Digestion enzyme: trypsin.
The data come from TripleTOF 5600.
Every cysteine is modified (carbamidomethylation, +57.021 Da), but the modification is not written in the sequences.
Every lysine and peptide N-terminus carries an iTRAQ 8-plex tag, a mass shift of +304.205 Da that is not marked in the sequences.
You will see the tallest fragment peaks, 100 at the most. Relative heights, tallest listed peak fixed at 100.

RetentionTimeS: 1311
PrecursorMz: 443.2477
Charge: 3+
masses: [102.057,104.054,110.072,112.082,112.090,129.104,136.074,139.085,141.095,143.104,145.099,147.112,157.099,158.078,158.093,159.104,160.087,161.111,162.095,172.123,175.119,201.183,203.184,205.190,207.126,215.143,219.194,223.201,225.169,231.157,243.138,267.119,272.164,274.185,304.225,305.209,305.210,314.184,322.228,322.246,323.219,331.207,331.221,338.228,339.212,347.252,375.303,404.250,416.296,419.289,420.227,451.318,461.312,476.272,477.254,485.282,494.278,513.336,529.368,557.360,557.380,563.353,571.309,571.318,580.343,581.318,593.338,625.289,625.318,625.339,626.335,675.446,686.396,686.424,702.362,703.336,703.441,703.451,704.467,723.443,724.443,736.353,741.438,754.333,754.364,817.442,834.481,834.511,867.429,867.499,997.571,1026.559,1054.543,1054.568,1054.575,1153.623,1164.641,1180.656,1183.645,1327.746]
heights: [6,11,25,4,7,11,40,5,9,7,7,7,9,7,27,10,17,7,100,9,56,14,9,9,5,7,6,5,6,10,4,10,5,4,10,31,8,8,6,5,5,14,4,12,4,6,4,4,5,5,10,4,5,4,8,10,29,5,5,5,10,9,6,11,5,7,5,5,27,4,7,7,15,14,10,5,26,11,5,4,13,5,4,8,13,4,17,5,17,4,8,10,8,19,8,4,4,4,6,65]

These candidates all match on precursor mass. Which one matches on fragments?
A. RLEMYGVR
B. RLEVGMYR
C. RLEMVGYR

Which one? A, RLEMYGVR.

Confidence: very strong, 99%
What each peak is: 1327.746 [p] | 175.119 [y(1)] | 136.074 [Imm-Y] | 494.278 [y(4)] | 625.318 [y(5)] | 158.093 [y(1)-NH3] | 703.441 [b(3)] | 1054.568 [b(6)] | 867.429 [y(7)] | 834.481 [b(4)] | 686.424 [b(3)-NH3] | 331.207 [y(3)] | 754.364 [y(6)] | 104.054 [Imm-M] | 231.157 [b(1)++] | 557.380 [b(2)-NH3] | 477.254 [y(4)-NH3] | 314.184 [y(3)-NH3] | 305.210 [intact tag] | 675.446 [a(3)] | 736.353 [y(6)-H2O] | 461.312 [b(1)] | 274.185 [y(2)] | 817.442 [b(4)-NH3] | 1153.623 [b(7)]